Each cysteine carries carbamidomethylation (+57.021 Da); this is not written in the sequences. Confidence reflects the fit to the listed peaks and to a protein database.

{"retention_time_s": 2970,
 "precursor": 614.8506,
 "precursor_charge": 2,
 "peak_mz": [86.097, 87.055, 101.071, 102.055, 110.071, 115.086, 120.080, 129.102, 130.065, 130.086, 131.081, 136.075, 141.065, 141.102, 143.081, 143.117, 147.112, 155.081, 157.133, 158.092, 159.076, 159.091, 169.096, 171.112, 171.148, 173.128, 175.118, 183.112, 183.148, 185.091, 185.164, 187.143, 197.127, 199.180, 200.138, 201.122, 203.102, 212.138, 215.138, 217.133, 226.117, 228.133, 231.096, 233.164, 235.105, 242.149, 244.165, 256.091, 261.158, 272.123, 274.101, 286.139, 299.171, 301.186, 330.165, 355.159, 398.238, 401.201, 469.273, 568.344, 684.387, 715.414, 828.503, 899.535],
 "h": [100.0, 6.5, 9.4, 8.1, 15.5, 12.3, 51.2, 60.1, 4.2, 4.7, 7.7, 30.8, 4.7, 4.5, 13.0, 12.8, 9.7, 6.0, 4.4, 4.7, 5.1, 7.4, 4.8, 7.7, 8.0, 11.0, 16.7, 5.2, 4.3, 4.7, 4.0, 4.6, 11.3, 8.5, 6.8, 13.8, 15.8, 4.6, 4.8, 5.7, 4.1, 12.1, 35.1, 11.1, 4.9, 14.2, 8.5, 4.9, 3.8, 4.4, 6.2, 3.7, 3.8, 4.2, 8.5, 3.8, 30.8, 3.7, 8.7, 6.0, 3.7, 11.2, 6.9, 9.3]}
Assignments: 86.10 (immonium L/I), 102.06 (immonium E), 120.08 (immonium F), 129.10 (y1-H2O), 130.09 (y1-NH3), 141.10 (internal-AP-CO), 143.12 (internal-VA-CO), 147.11 (y1), 155.08 (internal-PG), 169.10 (internal-AP), 171.11 (internal-VA), 203.10 (a2), 226.12 (internal-APG), 231.10 (b2), 233.16 (internal-LF-CO), 244.17 (y2), 261.16 (internal-LF), 301.19 (y3), 330.17 (b3), 398.24 (y4), 401.20 (b4), 469.27 (y5), 568.34 (y6), 715.41 (y7), 828.50 (y8), 899.54 (y9)
Potential peptides:
  TEVALFVAPGPK (very strong)
Chemical formula: C58H93N13O16
Share of listed intensity explained: 59%
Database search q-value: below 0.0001
Precursor neutral mass: 1227.687 Da

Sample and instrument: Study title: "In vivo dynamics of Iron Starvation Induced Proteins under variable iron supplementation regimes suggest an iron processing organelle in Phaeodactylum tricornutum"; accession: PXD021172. Derived from Phaeodactylum tricornutum. Protease used: trypsin. Instrument | Q Exactive Plus.